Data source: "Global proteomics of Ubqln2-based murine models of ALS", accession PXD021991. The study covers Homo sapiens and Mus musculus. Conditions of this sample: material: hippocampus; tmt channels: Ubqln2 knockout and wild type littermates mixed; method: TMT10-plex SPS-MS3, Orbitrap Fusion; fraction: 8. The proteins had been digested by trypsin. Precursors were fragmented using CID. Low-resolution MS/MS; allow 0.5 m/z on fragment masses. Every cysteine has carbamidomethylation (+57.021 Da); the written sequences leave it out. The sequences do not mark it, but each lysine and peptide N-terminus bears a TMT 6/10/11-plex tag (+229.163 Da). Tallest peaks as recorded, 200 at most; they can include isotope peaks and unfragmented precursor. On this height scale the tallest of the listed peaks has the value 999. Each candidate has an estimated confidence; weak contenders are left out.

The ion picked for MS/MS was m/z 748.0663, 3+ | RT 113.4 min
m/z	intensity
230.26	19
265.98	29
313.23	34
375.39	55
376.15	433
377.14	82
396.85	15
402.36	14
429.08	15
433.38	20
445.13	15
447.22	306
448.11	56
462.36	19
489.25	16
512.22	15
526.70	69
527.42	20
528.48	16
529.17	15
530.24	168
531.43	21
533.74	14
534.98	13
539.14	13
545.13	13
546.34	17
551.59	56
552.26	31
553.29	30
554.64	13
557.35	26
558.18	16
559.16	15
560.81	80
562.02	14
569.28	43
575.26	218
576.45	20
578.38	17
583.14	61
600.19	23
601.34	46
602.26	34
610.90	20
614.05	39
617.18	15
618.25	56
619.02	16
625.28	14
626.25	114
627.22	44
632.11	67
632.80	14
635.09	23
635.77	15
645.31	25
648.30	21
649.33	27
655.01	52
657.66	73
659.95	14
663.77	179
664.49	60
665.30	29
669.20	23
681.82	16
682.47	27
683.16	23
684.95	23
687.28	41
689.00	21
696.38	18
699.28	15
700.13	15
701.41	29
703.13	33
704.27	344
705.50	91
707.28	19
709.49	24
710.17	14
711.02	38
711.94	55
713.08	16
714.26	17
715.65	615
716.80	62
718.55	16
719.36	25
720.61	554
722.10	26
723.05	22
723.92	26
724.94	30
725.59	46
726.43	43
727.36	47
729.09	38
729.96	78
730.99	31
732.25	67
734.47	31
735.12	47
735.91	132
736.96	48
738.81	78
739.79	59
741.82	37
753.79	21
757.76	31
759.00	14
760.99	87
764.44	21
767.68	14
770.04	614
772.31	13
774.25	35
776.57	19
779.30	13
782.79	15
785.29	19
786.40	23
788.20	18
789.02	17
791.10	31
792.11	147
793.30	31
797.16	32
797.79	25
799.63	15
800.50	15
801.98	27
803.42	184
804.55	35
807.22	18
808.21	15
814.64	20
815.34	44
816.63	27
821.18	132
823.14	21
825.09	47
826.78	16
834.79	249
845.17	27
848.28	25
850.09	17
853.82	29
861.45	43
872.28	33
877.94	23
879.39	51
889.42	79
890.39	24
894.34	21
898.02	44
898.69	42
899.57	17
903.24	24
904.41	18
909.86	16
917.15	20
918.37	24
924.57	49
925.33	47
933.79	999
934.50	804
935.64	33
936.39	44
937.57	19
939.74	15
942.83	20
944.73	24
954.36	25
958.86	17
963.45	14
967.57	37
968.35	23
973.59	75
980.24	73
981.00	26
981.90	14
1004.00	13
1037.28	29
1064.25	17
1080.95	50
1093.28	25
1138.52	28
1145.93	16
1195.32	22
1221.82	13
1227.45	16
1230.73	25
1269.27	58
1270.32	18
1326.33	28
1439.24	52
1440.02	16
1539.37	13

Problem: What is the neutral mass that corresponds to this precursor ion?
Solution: Evaluating 3 × (m/z − 1.00728) gives 2241.177 Da.

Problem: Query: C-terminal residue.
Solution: Residue: lysine (K).

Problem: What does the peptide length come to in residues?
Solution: Length: 18 residues.

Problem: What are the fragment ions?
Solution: 376.15 is y1, 447.22 is y2, 575.26 is y3, 704.27 is y4, 803.42 is y5, 973.59 is y7, 879.39 is b7, 936.39 is b8, 1138.52 is b10, 663.77 is b12 2+, 720.61 is b13 2+, 770.04 is b14 2+, 834.79 is b15 2+, 933.79 is b17 2+, 786.40 is y5-NH3, 918.37 is b8-H2O, 560.81 is b10-H2O 2+, 626.25 is b11-H2O 2+, 760.99 is b14-H2O 2+, 377.14 is y1 M+1, 448.11 is y2 M+1, 576.45 is y3 M+1, 804.55 is y5 M+1, 937.57 is b8 M+1

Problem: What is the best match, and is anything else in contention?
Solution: TMSTAASGTTMGLVEQAK
Assignment confidence: 99%

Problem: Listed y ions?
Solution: y1, y2, y3, y4, y5 and y7.

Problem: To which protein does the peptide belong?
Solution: Calcium/calmodulin-dependent protein kinase type II subunit beta (CAMK2B, Q13554, Homo sapiens), residues 325 to 342; number of other genes with the same peptide: 1.

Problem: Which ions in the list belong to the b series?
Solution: b7, b8, b10, b12, b13, b14, b15 and b17.